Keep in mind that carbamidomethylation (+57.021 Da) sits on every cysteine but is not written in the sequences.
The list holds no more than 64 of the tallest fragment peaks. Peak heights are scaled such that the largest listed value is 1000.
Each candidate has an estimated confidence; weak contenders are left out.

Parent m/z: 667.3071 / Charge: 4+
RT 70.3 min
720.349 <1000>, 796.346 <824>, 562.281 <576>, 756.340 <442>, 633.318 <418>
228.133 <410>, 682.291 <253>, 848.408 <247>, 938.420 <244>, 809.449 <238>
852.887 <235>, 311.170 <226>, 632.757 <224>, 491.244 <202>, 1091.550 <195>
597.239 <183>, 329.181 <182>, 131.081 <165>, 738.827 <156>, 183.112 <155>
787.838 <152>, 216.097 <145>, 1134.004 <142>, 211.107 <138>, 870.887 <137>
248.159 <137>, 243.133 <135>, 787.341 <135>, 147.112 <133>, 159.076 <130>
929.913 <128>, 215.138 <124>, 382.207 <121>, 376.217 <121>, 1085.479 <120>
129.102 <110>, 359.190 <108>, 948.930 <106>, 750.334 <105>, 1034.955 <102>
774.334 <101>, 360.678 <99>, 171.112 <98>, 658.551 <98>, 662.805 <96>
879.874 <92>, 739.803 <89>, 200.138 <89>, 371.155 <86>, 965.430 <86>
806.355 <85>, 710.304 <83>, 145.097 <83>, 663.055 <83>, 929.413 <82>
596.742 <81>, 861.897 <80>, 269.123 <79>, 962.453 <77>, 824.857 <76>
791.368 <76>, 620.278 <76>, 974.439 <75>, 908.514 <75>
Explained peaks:
y_1 147.112
y_2 248.159
y_3 376.217
y_4 491.244
y_5 562.281
y_6 633.318
y_7 720.349
y_7^2+ 360.678
y_9 848.408
y_10 962.453
y_17^2+ 870.887
y_19^2+ 948.930
y_21^2+ 1034.955
y_22^2+ 1085.479
y_23^2+ 1134.004
b_2 228.133
b_3 329.181
y_1-H2O 129.102
y_3-NH3 359.190
b_2-NH3 211.107
b_3-H2O 311.170
b_4-H2O 382.207
a_2 200.138
precursor-H2O^4+ 662.805
precursor-NH3^4+ 663.055
int. TG-CO 131.081
int. TG 159.076
int. AV 171.112
int. NT 216.097
int. PTGD 371.155
Assignment: INTAPTGDGVNDAVIDLNGASAADQTK plus a calcium ion in place of two protons (+37.947 Da), site not determined
Chance of being right: 90%
Protein: Uncharacterized protein (NVIE_016740, A0A060HS03) | Organism: Nitrososphaera viennensis | Observed mass: 2665.199 Da

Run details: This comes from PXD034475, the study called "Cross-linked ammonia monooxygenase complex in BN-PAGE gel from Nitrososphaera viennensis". Sample from Nitrososphaera viennensis EN76. Sample conditions: strain: EN76; material: membrane protein complex (ammonia monooxygenase band); treatment: DSSO cross-linking; medium: freshwater medium with ammonium chloride and pyruvate, continuous culture; extract: DDM membrane extract, BN-PAGE band 7. The protein sample was treated with trypsin for digestion. Acquisition details: instrument Q Exactive HF, fragmentation HCD.